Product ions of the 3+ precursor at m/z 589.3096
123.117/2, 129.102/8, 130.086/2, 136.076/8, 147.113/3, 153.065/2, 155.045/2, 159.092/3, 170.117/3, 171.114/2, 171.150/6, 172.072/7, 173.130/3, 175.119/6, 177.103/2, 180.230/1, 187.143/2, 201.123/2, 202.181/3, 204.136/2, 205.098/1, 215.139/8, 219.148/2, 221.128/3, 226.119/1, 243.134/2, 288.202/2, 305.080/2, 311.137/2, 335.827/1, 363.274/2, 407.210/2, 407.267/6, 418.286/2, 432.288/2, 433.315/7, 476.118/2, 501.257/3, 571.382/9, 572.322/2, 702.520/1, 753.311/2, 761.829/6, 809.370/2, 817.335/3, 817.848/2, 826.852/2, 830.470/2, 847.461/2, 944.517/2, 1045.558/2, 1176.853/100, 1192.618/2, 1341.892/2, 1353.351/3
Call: GNVGFVFTNGDLKEIR
Estimated confidence: 0.90
Modifications: none
Formula: C79H124N22O24
Theoretical neutral mass: 1764.9159 Da
Mass error: -5.0 ppm
Share of listed intensity explained: 10%
Bonds covered: 7 of 15
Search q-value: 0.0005
From protein: 60S acidic ribosomal protein P0 (BJF96_g2166, A0A2J8DVM1)
Organism: Verticillium dahliae
Order not shown by the fragments: G1-N2, V3-V6, G10-E14
Annotated peaks:
y1	175.119
y2	288.202
y7	830.470
y8	944.517
y9	1045.558
y10	1192.618
b2	172.072
b2-NH3	155.045
b4-NH3	311.137

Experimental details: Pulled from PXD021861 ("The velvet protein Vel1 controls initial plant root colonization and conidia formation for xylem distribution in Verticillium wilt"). The sample is from Verticillium dahliae JR2. Experimental condition: strain: JR2; material: mycelium; medium: potato dextrose medium; time: 72 h growth; extract: GFP-Trap affinity pull-down. Digest: trypsin. Mass spectrometer: Q Exactive HF. Multiply charged fragments may be listed at their singly charged m/z, since the data were charge-deconvoluted.